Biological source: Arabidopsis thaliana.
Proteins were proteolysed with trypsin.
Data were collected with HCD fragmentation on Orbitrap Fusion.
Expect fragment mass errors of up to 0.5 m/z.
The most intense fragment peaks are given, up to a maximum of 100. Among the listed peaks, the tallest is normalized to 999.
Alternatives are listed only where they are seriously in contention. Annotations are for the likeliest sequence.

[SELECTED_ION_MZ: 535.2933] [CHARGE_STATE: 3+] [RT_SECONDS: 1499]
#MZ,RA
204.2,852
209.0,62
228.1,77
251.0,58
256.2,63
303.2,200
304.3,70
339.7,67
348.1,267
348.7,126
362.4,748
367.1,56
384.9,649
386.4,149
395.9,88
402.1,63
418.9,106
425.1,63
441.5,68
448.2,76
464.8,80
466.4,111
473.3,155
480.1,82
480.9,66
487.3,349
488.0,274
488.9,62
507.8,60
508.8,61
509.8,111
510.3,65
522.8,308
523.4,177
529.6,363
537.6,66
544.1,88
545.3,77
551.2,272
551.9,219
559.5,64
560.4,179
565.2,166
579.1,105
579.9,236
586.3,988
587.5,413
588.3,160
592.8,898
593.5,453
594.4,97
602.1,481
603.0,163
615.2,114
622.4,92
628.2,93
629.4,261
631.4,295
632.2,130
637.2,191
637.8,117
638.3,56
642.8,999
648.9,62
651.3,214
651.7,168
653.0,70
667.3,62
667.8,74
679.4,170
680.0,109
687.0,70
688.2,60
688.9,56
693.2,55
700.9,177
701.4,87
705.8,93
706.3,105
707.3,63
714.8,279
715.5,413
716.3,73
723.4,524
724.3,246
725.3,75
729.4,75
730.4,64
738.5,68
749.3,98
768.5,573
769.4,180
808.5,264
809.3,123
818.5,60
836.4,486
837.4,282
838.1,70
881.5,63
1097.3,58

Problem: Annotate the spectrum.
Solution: 204.2 -> y(2) +GK, 303.2 -> y(3) +V, 560.4 -> y(6) +GTV, 631.4 -> y(7) +A, 768.5 -> y(8) +H, 384.9 -> y(8)²⁺, 881.5 -> y(9) +I, 509.8 -> y(10)²⁺ +H, 667.8 -> y(14)²⁺, 586.3 -> b(6), 723.4 -> b(7) +H, 362.4 -> b(7)²⁺, 836.4 -> b(8) +I, 418.9 -> b(8)²⁺, 487.3 -> b(9)²⁺ +H, 522.8 -> b(10)²⁺ +A, 551.2 -> b(11)²⁺ +G, 602.1 -> b(12)²⁺ +T, 651.3 -> b(13)²⁺ +V, 700.9 -> b(14)²⁺ +V, 729.4 -> b(15)²⁺ +G, 706.3 -> b(7)-NH3, 592.8 -> b(12)-H2O²⁺, 529.6 -> parent-H2O³⁺, 632.2 -> y(7) 13C, 707.3 -> b(7)-NH3 13C, 769.4 -> y(8) 13C, 837.4 -> b(8) 13C

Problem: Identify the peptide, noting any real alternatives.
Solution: RLSGGDHIHAGTVVGK
ID confidence: 99%
Next best: nothing close

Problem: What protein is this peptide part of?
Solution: Ribulose bisphosphate carboxylase large chain (rbcL, O03042), residues 319 to 334.

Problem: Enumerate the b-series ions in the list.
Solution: b6, b7, b8, b9, b10, b11, b12, b13, b14 and b15.